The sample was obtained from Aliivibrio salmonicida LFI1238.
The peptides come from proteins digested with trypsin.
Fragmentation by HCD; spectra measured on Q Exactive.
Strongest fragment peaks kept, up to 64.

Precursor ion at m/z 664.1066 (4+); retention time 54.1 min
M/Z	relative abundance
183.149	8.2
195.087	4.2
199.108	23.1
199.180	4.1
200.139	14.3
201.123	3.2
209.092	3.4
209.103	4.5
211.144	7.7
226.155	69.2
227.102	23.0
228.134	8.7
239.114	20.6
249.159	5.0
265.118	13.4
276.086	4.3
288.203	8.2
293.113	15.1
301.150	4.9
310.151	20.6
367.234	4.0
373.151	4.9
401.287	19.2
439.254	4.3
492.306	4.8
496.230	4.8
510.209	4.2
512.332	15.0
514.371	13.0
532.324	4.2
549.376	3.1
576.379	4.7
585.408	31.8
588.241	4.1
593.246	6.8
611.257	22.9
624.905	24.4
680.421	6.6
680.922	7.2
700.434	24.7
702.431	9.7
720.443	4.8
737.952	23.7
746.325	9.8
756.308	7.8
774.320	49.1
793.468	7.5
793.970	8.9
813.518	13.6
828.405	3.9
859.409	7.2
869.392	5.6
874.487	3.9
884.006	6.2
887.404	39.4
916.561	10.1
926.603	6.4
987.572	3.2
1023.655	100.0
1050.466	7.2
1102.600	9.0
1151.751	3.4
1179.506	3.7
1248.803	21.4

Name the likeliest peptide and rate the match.
THAWDYIYEPEPKPLLDALLIR [confident]

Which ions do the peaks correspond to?
int(PL-CO) (183.149); int(EP-CO) (199.108); int(EP-H2O) (209.092); int(HA) (209.103); int(PL) (211.144); int(PK) (226.155); int(EP) (227.102); b2 (239.114); int(YE-CO) (265.118); y2 (288.203); int(YE) (293.113); b3 (310.151); int(AWD) (373.151); y3 (401.287); int(PLLD) (439.254); y13^3+ (492.306); b4 (496.230); int(HAWD) (510.209); y9^2+ (512.332); y4 (514.371); int(PKPLL) (549.376); y10^2+ (576.379); y5 (585.408); b5-H2O (593.246); b5 (611.257); y11^2+ (624.905); y12-H2O^2+ (680.421); y12-H2O^2+ M+1 (680.922); y6 (700.434); y13^2+ (737.952); a6 (746.325); b6-H2O (756.308); b6 (774.320); y14-H2O^2+ (793.468); y14-H2O^2+ M+1 (793.970); y7 (813.518); a7 (859.409); b7-H2O (869.392); y15^2+ (884.006); b7 (887.404); y8 (926.603); y9 (1023.655); b8 (1050.466); y10 (1151.751); b9 (1179.506); y11 (1248.803)

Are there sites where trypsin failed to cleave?
It has none.

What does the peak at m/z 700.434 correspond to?
m/z 700.434 corresponds to y6, i.e. the last 6 residues (DALLIR), charge 1+.